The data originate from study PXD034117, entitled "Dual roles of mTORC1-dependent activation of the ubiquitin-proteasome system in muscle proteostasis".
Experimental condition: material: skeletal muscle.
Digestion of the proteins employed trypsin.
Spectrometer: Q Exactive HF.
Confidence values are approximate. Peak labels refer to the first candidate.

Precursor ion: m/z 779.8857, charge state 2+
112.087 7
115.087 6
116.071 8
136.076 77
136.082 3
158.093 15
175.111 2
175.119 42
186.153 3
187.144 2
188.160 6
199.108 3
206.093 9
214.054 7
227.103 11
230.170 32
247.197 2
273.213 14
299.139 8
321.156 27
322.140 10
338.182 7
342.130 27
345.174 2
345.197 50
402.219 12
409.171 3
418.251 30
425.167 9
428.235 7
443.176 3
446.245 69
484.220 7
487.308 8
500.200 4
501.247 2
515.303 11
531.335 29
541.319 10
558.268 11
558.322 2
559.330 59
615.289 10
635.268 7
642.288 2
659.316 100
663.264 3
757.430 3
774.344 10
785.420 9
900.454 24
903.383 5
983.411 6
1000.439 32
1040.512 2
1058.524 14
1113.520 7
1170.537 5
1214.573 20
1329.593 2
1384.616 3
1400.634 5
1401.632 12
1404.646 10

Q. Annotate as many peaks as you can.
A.
175.119  y1 +R
338.182  y2 +Y
501.247  y3 +Y
558.268  y4 +G
659.316  y5 +T
774.344  y6 +D
903.383  y7 +E
1000.439  y8 +P
1113.520  y9 +L
1214.573  y10 +T
345.197  b1 +(tmt)-D
446.245  b2 +T
559.330  b3 +L
785.420  b5 +PE
900.454  b6 +D
1058.524  b8 +TG
158.093  y1-NH3
321.156  y2-NH3
484.220  y3-NH3
642.288  y5-NH3
983.411  y8-NH3
428.235  b2-H2O
541.319  b3-H2O
1040.512  b8-H2O
418.251  a2
531.335  a3
757.430  a5
199.108  PE-CO internal
227.103  PE internal
322.140  TGY internal
342.130  PED internal
443.176  PEDT internal
500.200  PEDTG internal
663.264  PEDTGY internal
112.087  imm. R-NH3
136.076  imm. Y
230.170  intact tag

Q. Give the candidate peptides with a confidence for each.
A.
* (tmt)-DTLPEDTGYYR, probability 0.99

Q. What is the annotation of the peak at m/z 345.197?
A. The identity of the m/z 345.197 peak is b1: the first residue (D), charge 1+.